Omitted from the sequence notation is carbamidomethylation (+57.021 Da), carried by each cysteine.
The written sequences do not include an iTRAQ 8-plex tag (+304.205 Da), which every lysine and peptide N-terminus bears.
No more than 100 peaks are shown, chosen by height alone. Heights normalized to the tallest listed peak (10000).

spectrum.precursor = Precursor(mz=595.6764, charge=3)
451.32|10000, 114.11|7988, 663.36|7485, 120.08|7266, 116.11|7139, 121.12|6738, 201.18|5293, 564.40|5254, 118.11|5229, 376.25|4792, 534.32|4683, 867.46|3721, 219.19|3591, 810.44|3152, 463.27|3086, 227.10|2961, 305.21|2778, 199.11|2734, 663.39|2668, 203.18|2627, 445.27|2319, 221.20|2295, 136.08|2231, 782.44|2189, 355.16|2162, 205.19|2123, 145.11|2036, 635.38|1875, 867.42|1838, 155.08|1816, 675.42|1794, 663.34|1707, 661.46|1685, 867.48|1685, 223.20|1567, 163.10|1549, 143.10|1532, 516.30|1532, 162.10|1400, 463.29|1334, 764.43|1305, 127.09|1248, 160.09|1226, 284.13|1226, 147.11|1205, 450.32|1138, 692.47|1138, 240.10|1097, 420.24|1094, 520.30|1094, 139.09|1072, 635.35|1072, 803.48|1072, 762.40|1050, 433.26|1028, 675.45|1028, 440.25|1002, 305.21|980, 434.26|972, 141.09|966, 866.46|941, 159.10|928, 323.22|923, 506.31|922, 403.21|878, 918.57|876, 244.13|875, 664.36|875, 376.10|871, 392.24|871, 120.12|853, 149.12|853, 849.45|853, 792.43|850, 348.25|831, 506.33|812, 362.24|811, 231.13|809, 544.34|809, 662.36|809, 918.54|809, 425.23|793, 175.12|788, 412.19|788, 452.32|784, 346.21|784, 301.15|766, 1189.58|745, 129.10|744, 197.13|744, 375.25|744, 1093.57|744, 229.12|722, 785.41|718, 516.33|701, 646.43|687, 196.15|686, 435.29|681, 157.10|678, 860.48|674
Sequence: ASAEFGPEQLK, probability 90%
Formula: C66[13C]14H129N19[15N]2O24; Theoretical neutral mass: 1783.9930 Da; Error: +8.1 ppm; Bonds covered: 9 of 10; Protein: E1 ubiquitin-activating enzyme (UBA7, A0ABI7ZKF3); Observed mass: 1784.007 Da
Fragment matches: 114.11 is reporter; 116.11 is reporter; 118.11 is reporter; 120.12 is reporter; 121.12 is reporter; 305.21 is intact tag; 348.25 is a1; 355.16 is int(PEQ); 376.25 is b1; 435.29 is a2; 445.27 is b2-H2O; 451.32 is y1; 452.32 is y1 iso1; 463.27 is b2; 506.33 is a3; 516.30 is b3-H2O; 534.32 is b3; 564.40 is y2; 663.36 is b4; 664.36 is b4 iso1; 675.45 is y3-NH3; 692.47 is y3; 782.44 is a5; 792.43 is b5-H2O; 810.44 is b5; 849.45 is b6-H2O; 867.46 is b6; 918.54 is y5

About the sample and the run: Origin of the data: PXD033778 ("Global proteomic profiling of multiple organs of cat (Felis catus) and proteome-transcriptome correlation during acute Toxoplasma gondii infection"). The origin of the sample is Felis catus. Conditions of this sample: time: 7 days post-infection. Protease: trypsin. The instrument was TripleTOF 5600.